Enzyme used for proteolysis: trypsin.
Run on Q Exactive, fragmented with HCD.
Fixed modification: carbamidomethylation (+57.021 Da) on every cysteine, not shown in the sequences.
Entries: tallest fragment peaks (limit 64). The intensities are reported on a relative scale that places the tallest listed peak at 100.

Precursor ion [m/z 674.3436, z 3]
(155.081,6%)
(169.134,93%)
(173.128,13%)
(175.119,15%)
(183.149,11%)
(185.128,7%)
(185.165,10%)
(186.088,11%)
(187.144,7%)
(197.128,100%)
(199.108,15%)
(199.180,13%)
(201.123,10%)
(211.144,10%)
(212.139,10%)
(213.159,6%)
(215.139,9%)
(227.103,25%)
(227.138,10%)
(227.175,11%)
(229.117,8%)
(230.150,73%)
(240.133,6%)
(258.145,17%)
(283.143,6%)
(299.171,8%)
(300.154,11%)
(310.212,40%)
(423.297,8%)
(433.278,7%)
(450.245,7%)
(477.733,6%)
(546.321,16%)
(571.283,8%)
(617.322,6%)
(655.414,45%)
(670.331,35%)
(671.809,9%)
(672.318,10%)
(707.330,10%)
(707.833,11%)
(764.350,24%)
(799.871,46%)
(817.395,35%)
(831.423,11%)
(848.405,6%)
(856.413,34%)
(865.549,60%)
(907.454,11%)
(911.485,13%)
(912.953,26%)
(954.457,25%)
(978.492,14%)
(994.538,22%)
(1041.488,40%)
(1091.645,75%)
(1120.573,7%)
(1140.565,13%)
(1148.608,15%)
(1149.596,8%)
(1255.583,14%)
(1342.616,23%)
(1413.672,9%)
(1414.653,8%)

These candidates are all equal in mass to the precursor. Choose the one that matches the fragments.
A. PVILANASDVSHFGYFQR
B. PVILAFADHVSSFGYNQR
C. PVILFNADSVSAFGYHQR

A

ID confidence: high, 99%
Peak labels:
169.13 a2
175.12 y1
185.13 internal LA
185.17 internal VI-CO
186.09 internal AN
197.13 b2
199.18 internal IL-CO
213.16 internal VI
227.18 internal IL
299.17 internal LAN
310.21 b3
423.30 b4
450.25 y3
477.73 y7 2+
670.33 y5
671.81 y11 2+
707.33 y12 2+
707.83 y12 2+ 13C
764.35 y13 2+
799.87 y14 2+
817.40 y6
856.41 y15 2+
912.95 y16 2+
954.46 y7
1041.49 y8
1140.57 y9
1255.58 y10
1342.62 y11